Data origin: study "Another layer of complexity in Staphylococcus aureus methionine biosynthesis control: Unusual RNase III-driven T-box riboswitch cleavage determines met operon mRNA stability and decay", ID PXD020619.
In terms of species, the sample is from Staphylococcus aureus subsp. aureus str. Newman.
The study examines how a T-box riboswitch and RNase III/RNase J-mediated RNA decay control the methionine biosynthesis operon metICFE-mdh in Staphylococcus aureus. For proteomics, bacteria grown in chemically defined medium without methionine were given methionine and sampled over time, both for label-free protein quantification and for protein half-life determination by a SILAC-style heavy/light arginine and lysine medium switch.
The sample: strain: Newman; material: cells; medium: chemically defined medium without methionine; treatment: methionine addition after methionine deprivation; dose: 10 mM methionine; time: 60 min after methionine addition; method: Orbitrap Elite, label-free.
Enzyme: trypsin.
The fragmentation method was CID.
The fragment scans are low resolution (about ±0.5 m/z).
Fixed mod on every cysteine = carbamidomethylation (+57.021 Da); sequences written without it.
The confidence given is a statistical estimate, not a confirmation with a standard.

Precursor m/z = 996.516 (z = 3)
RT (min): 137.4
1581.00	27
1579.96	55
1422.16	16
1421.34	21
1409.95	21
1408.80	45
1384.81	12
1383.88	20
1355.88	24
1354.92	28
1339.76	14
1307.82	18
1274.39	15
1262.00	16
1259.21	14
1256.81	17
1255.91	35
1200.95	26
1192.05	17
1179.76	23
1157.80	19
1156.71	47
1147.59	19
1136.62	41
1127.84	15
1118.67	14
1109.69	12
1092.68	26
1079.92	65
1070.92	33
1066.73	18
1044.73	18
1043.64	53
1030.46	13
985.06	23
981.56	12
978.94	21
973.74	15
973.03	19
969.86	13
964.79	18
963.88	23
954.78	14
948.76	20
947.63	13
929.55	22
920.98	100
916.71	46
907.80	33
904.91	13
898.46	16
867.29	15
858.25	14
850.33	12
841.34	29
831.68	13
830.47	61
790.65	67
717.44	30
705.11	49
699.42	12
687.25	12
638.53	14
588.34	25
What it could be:
#1 RLAYLDSTATSQTPVQVLNVLEDYYK | 99%
Mods: none
Bond coverage: 14 of 25
Measured neutral mass: 2986.526 Da
Order taken from the database: R1-T10, P14-V15, D23-Y24
Peak annotations: 588.34 is y4, 717.44 is y5, 830.47 is y6, 929.55 is y7, 1043.64 is y8, 1156.71 is y9, 1255.91 is y10, 1383.88 is y11, 1579.96 is y13, 790.65 is y13++, 841.34 is y14++, 948.76 is y16++, 1092.68 is b10, 1179.76 is b11, 1307.82 is b12, 1408.80 is b13, 705.11 is b13++, 867.29 is b16++, 916.71 is b17++, 973.03 is b18++, 1030.46 is b19++, 1079.92 is b20++, 1200.95 is b22++, 1339.76 is b24++, 1421.34 is b25++, 699.42 is y5-H2O, 858.25 is b16-H2O++, 907.80 is b17-H2O++, 1070.92 is b20-H2O++, 1044.73 is y8 13C, 1157.80 is y9 13C, 1256.81 is y10 13C, 1384.81 is y11 13C, 1409.95 is b13 13C, 1581.00 is y13 13C